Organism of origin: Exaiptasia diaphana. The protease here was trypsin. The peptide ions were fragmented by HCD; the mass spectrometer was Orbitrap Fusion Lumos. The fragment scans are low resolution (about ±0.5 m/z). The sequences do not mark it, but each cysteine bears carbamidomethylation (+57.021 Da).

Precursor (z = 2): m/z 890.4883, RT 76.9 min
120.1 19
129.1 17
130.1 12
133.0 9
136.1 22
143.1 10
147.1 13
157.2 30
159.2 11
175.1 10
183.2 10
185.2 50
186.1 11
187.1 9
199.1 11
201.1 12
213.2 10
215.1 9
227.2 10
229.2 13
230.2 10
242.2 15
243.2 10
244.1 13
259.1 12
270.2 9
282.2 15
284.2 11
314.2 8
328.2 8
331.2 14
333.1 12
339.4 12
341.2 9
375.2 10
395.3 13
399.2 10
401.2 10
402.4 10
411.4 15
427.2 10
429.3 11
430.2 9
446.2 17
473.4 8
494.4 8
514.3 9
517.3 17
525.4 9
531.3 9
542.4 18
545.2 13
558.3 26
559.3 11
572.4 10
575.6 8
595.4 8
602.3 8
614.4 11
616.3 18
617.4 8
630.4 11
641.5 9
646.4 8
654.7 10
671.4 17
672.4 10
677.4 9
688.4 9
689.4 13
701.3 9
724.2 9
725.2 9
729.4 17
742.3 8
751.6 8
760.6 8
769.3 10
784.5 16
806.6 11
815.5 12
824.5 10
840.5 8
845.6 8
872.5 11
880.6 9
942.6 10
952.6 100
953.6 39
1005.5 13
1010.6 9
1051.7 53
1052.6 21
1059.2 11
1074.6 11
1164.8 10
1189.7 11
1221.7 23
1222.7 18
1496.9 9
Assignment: ALVDCGIVPALLFYTK
Estimated probability: 0.99
Mods: only the fixed ones | Elemental formula: C84H134N18O22S | Share of listed intensity explained: 42% | Bond coverage: 12 of 15 | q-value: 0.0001 | Measured neutral mass: 1778.962 Da | Order not shown by the fragments: A1-L2, P9-A10, Y14-T15
Annotated peaks: 120.1: imm. F | 129.1: y1-H2O | 136.1: imm. Y | 147.1: y1 | 157.2: a2 | 185.2: b2 | 284.2: b3 | 399.2: b4 | 411.4: y3 | 531.3: a5 | 558.3: y4 | 559.3: b5 | 616.3: b6 | 617.4: b6 iso1 | 671.4: y5 | 701.3: a7 | 729.4: b7 | 784.5: y6 | 952.6: y8 | 953.6: y8 iso1 | 1051.7: y9 | 1052.6: y9 iso1 | 1164.8: y10 | 1221.7: y11 | 1496.9: y13